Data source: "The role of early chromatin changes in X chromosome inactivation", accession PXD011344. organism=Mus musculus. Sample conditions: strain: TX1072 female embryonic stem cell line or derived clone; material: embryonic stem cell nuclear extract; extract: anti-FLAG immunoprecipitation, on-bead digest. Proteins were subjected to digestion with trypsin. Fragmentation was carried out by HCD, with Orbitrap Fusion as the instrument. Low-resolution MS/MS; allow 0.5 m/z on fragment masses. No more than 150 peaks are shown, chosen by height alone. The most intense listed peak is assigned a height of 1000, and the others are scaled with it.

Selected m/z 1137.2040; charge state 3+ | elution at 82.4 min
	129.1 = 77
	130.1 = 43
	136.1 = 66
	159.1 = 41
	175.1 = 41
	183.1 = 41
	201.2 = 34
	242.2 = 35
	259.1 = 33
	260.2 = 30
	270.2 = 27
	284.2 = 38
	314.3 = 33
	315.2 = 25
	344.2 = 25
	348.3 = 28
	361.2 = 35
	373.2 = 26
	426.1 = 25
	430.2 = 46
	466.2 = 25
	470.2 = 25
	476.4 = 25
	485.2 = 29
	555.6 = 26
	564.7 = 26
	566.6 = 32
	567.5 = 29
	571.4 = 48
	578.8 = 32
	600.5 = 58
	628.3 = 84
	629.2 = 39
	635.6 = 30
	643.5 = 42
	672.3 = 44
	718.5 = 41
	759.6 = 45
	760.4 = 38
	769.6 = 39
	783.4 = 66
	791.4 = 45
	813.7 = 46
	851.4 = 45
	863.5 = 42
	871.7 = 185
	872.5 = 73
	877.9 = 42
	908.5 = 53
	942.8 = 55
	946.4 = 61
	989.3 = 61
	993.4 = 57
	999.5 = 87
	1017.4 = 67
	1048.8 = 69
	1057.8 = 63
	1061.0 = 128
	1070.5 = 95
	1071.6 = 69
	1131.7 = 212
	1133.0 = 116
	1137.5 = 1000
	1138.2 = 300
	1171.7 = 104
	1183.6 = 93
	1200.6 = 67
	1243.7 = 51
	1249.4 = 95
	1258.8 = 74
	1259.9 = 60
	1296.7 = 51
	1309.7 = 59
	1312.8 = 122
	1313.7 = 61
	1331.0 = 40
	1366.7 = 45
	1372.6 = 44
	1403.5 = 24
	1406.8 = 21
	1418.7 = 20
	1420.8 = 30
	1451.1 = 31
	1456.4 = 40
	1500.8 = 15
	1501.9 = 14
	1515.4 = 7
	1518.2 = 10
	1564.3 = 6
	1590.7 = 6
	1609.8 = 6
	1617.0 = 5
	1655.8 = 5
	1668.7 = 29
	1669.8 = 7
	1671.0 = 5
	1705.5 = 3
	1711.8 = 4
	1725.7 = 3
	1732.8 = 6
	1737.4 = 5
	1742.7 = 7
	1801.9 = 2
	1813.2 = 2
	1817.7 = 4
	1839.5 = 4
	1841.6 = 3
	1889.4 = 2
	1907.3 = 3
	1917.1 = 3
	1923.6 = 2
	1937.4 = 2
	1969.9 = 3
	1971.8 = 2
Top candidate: TFQGHTNEVNAIKWDPSGMLLASCSDDMTLK (probable)
Elemental formula: C146H229N39O49S3
Monoisotopic mass: 3408.5788 Da
Mass error: +3.3 ppm
Bonds covered: 11 of 30
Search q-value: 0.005
Protein: F-box-like/WD repeat-containing protein TBL1X (Tbl1x, Q9QXE7)
Species: Mus musculus
Explained peaks: 871.7 (b_15 2+), 1312.8 (y_24 2+ or b_12), 1070.5 (y_10), 1183.6 (y_11), 999.5 (y_9), 129.1 (y_1-H2O), 1071.6 (y_10 iso1), 1017.4 (b_28 3+), 1057.8 (b_19 2+), 600.5 (b_11 2+), 1296.7 (y_12), 571.4 (b_5), 791.4 (y_7-H2O), 672.3 (b_6), 159.1 (imm W), 361.2 (y_3), 242.2 (y_2-H2O), 1668.7 (y_16), 564.7 (b_10 2+), 1669.8 (y_16 iso1), 1609.8 (b_14-NH3), 1969.9 (y_18)